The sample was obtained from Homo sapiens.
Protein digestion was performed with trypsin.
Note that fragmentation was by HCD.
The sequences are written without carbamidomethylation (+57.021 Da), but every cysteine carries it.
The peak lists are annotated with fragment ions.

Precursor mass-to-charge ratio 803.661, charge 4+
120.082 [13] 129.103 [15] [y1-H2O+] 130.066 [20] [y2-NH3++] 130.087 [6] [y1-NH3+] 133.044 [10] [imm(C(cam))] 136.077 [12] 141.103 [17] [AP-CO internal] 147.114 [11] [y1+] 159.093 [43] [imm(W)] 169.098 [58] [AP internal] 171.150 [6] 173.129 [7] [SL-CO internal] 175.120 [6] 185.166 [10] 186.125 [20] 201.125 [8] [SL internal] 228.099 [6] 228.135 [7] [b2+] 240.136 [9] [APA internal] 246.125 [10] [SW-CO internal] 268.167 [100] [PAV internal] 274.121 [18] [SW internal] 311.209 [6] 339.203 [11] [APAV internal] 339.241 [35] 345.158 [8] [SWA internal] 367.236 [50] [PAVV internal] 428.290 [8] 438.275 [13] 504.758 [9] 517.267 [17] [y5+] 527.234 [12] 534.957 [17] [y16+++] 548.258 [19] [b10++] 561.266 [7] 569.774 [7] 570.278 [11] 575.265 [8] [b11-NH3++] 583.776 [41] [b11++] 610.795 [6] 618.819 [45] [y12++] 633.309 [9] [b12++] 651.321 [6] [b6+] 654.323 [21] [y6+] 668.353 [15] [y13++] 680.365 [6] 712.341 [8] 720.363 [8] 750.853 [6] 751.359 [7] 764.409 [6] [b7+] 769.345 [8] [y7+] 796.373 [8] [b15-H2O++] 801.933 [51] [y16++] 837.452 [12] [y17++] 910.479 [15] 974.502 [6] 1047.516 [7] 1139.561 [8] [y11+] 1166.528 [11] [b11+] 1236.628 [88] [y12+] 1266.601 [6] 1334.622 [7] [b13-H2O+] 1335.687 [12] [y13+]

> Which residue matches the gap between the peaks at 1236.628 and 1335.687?
The residue matching the gap of 99.059 is valine (V), residue mass 99.068.

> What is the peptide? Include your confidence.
{"INNAHTIGCNAVSWAPAVVPGSLIDHPSGQ[Deamidated]K": "high, 99%"}

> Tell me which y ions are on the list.
y1, y5, y6, y7, y11, y12, y13, y16 and y17.